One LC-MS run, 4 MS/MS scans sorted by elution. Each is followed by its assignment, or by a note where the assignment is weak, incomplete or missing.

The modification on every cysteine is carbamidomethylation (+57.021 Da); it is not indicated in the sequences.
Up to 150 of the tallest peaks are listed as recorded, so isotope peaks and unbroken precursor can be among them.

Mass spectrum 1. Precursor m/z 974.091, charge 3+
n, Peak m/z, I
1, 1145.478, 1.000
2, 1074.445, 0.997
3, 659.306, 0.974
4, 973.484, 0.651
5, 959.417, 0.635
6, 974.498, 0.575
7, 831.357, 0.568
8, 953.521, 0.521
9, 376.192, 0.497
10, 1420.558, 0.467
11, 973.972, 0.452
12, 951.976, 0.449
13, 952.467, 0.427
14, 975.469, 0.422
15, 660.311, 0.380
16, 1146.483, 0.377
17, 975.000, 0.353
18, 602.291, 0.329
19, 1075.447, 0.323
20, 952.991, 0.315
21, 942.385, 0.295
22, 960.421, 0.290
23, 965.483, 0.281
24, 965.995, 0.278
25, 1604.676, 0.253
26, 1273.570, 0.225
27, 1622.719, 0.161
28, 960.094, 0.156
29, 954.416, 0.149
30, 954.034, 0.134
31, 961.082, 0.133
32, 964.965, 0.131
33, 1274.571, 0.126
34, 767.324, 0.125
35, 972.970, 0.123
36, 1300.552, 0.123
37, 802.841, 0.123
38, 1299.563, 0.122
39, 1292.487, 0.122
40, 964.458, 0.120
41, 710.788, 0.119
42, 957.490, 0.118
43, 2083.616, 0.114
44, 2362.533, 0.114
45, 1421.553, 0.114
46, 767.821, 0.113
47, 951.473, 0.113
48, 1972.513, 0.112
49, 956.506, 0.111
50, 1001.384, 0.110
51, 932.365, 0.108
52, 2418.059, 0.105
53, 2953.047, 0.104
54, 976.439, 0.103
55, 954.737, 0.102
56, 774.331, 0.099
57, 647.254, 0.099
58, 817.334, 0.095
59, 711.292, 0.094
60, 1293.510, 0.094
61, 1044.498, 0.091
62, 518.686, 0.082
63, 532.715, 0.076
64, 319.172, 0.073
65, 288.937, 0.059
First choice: EYQCHVDSCLQLAK(+43.01)ADQGDGPEGSGR, probability 99%
Modifications: carbamylation on K14
Matched intensity: 53%
Taxon: Homo sapiens
Peak labels: y3 319.172, y4 376.192, y6 602.291, y7 659.306, y7 isotope 660.311, b11++ 710.788, b11++ isotope 711.292, b12++ 767.324, b12++ isotope 767.821, y8 774.331, b13++ 802.841, b6 817.334, y9 831.357, b7 932.365, y10-NH3 942.385, y10 959.417, y10 isotope 960.421, b8-H2O 1001.384, y11 1074.445, y11 isotope 1075.447, y12 1145.478, y12 isotope 1146.483, b10 1292.487, y13-NH3 1299.563, b11 1420.558, b11 isotope 1421.553, b13 1604.676

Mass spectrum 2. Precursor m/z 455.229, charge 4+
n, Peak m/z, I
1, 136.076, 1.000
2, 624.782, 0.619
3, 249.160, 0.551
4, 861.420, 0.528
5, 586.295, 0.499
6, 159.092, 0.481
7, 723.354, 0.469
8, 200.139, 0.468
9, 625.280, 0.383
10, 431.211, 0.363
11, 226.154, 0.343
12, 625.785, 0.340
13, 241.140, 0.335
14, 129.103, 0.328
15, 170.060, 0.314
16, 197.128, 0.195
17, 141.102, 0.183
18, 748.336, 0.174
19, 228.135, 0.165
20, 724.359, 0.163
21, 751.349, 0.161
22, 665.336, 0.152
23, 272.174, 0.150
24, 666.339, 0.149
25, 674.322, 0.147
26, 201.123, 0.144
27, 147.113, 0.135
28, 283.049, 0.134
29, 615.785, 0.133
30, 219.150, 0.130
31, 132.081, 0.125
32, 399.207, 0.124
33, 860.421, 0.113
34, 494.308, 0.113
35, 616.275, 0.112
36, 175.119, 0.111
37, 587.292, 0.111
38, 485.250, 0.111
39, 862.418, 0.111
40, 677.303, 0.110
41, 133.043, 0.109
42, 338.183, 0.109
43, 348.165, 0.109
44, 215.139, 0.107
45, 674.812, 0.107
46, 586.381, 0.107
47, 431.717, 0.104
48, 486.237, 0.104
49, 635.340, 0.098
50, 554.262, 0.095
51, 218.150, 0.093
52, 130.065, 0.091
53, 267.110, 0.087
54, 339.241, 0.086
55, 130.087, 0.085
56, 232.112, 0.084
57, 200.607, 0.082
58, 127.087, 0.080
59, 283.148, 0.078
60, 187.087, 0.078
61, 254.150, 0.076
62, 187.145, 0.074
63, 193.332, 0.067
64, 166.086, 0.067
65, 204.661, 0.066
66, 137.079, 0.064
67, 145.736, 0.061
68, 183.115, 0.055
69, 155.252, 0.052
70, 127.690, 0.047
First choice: (+43.01)-LWKVCVEHHTFYR, probability 99%
Modifications: carbamylation on the N-terminus
Matched intensity: 42%
Taxon: Homo sapiens
Peak labels: a1 129.103, immonium C(cam) 133.043, immonium Y 136.076, immonium Y isotope 137.079, immonium W 159.092, y1 175.119, y2 338.183, y3 485.250, y7-H2O++ 486.237, y4 586.295, y9-H2O++ 615.785, y9-NH3++ 616.275, y9++ 624.782, y9++ isotope 625.280, y9++ 2nd isotope 625.785, y10++ 674.322, y5 723.354, y5 isotope 724.359, y6 860.421

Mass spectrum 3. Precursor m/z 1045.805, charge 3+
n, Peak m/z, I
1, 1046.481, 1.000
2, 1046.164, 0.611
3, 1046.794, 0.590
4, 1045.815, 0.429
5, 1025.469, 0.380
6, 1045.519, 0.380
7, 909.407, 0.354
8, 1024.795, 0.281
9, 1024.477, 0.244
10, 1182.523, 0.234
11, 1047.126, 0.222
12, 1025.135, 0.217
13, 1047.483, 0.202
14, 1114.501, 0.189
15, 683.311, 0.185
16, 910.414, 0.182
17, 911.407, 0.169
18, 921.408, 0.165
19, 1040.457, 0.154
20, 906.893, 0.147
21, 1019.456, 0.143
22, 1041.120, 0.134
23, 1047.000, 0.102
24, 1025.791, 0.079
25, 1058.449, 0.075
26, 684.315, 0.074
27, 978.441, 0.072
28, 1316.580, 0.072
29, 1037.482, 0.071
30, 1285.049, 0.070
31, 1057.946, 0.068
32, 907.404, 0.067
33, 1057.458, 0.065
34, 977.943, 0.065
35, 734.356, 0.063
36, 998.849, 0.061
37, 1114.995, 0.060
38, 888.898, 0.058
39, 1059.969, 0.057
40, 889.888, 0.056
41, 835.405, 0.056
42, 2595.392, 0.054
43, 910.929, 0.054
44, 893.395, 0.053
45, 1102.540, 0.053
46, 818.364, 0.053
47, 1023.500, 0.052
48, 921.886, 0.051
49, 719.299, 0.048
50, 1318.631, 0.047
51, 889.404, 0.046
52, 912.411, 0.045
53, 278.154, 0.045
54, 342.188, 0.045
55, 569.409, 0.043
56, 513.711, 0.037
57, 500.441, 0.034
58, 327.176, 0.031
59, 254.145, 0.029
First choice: NARPEDLMNM(+15.99)QHCNLLCLPENYQMK, probability 45% or NARPEDLM(+15.99)NMQHCNLLCLPENYQMK, probability 45%
Taxon: Homo sapiens
Peak labels (top candidate): y2 278.154, b3 342.188, b6 683.311, b6 isotope 684.315, y7 909.407, y7 isotope 910.414, p-CH4SO+++ 1024.477, b17++ 1057.458, y9 1182.523, b11 1316.580

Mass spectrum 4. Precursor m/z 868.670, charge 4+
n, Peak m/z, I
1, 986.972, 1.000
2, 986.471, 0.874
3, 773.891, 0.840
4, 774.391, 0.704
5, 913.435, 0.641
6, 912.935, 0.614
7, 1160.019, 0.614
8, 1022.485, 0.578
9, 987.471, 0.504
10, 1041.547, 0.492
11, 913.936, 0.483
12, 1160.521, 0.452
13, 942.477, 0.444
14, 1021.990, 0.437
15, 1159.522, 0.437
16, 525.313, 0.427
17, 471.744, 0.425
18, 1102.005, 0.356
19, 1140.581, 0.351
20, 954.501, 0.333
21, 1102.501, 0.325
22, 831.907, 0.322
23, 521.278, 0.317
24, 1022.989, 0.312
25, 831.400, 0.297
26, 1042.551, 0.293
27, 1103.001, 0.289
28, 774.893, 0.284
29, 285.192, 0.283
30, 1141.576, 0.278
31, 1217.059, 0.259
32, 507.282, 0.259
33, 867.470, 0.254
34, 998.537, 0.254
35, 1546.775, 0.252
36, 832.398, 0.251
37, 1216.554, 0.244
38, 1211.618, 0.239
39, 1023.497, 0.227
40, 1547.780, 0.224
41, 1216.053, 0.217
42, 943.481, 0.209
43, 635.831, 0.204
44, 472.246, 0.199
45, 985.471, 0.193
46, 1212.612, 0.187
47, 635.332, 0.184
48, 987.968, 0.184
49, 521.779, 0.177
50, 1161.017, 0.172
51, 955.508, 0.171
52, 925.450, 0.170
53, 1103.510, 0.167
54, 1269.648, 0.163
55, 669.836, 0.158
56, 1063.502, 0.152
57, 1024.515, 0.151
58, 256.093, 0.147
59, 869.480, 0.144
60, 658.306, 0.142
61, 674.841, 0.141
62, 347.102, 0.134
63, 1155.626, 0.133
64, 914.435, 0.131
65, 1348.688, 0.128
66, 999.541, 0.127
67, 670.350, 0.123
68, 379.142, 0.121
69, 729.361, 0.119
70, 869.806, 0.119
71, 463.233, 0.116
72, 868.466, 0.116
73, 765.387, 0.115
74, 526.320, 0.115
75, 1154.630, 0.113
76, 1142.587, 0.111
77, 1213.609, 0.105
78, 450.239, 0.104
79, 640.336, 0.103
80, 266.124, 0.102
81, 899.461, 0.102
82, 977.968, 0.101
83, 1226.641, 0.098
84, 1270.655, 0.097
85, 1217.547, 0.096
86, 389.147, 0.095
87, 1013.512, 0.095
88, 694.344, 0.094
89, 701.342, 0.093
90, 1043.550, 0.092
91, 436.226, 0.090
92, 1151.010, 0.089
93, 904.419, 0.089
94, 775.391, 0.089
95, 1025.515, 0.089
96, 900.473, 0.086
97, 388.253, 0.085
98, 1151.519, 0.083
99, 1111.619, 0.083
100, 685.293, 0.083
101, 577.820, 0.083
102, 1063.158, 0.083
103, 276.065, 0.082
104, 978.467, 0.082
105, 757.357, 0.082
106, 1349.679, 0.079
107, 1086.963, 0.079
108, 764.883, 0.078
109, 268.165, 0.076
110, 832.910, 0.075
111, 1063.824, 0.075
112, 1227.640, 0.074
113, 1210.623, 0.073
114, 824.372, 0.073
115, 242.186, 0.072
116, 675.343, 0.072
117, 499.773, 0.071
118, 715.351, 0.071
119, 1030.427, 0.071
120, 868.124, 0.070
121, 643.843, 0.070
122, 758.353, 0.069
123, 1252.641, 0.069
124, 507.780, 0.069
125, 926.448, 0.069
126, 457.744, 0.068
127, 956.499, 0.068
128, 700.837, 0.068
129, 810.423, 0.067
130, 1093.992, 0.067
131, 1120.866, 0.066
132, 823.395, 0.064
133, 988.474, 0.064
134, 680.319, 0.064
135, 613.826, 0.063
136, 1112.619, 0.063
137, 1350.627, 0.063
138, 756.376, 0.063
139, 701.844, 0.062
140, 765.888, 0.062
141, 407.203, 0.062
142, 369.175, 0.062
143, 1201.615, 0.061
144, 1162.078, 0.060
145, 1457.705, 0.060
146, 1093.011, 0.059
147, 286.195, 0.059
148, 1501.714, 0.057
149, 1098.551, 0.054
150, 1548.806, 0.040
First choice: (+43.01)-LKYQHTGAVLDCAFYDPTHAWSGGLDHQLK, probability 99%
Modifications: carbamylation on the N-terminus
Matched intensity: 79%
Taxon: Homo sapiens
Peak labels: y2-H2O 242.186, int QH 266.124, b2-NH3 268.165, int DC 276.065, b2 285.192, b2 isotope 286.195, int DCA 347.102, int CAF 379.142, y3 388.253, int LDC 389.147, int PTHA 407.203, b7++ 436.226, b8-NH3++ 463.233, b8++ 471.744, b8++ isotope 472.246, b9++ 521.278, b9++ isotope 521.779, y4 525.313, y4 isotope 526.320, b10++ 577.820, b11++ 635.332, b11++ isotope 635.831, y5 640.336, y12++ 674.841, y12++ isotope 675.343, int PTHAWS 680.319, b12++ 715.351, y14-H2O++ 764.883, y14-H2O++ isotope 765.387, y14-H2O++ 2nd isotope 765.888, y14++ 773.891, y14++ isotope 774.391, y14++ 2nd isotope 774.893, y14++ 3rd isotope 775.391, y15++ 831.400, y15++ isotope 831.907, y16-NH3++ 904.419, y16++ 912.935, y16++ isotope 913.435, y16++ 2nd isotope 913.936, y16++ 3rd isotope 914.435, b8-NH3 925.450, b8-NH3 isotope 926.448, b8 942.477, b8 isotope 943.481, y9 954.501, y9 isotope 955.508, y17-NH3++ 977.968, y17-NH3++ isotope 978.467, y17++ 986.471, y17++ isotope 986.972, y17++ 2nd isotope 987.471, y17++ 3rd isotope 987.968, y18++ 1021.990, y18++ isotope 1022.485, y18++ 2nd isotope 1022.989, y18++ 3rd isotope 1023.497, b9-NH3 1024.515, b9-NH3 isotope 1025.515, b9 1041.547, b9 isotope 1042.551, b9 2nd isotope 1043.550, y28+++ 1063.158, y28+++ isotope 1063.502, y19++ 1102.005, y19++ isotope 1102.501, y19++ 2nd isotope 1103.001, y19++ 3rd isotope 1103.510, y10 1140.581, y10 isotope 1141.576, y10 2nd isotope 1142.587, y20-NH3++ 1151.010, y20-NH3++ isotope 1151.519, b10 1154.630, b10 isotope 1155.626, y20++ 1159.522, y20++ isotope 1160.019, y20++ 2nd isotope 1160.521, y20++ 3rd isotope 1161.017, y11 1211.618, y11 isotope 1212.612, y11 2nd isotope 1213.609, y21++ 1216.053, y21++ isotope 1216.554, y21++ 2nd isotope 1217.059, b11-NH3 1252.641, b11 1269.648, b11 isotope 1270.655, y12 1348.688, y14 1546.775, y14 isotope 1547.780

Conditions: Sample: Homo sapiens. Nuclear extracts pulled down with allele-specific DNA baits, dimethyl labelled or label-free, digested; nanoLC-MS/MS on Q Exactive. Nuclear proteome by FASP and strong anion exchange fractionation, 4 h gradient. Recorded for this sample: strain: LoVo. enzyme=trypsin. Fragmentation | HCD.